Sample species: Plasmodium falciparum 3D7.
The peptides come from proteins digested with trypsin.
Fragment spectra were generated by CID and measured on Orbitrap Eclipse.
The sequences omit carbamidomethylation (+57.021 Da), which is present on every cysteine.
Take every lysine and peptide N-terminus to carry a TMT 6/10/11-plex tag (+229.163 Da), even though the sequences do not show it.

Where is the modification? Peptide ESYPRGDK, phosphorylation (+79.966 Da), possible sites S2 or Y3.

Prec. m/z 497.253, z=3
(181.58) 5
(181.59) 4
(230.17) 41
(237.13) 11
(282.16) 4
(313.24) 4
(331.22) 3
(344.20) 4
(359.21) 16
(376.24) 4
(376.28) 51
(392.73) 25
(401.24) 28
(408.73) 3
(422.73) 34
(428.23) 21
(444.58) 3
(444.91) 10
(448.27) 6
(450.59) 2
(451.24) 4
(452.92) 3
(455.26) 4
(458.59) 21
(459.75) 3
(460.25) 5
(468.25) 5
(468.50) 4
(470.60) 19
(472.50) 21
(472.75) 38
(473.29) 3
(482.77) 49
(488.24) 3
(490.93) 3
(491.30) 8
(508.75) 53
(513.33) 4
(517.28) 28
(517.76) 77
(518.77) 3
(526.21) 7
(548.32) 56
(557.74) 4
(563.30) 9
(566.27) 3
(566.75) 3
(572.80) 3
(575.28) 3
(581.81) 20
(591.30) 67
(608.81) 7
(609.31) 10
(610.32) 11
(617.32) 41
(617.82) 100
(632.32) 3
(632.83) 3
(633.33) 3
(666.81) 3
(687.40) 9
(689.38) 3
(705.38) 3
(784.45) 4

Putting the modification on S2 matches y6++ at 482.77 and b2 at 526.21; putting it on Y3 does not. S2 bears the modification, and the peptide is ES[+79.9663]YPRGDK.

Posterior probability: 99%
Assigned peaks: 230.17 intact tag; 331.22 a1; 344.20 y4-NH3++; 359.21 b1; 376.28 y1; 392.73 y5-NH3++; 401.24 y5++; 422.73 b5-H3PO4++; 428.23 b2-H3PO4; 451.24 b6-H3PO4++; 473.29 y2-H2O; 482.77 y6++; 491.30 y2; 508.75 b7-H3PO4++; 517.28 y7-H3PO4++; 526.21 b2; 548.32 y3; 557.74 b7++; 566.27 y7++; 591.30 b3-H3PO4; 687.40 y4-NH3; 784.45 y5-NH3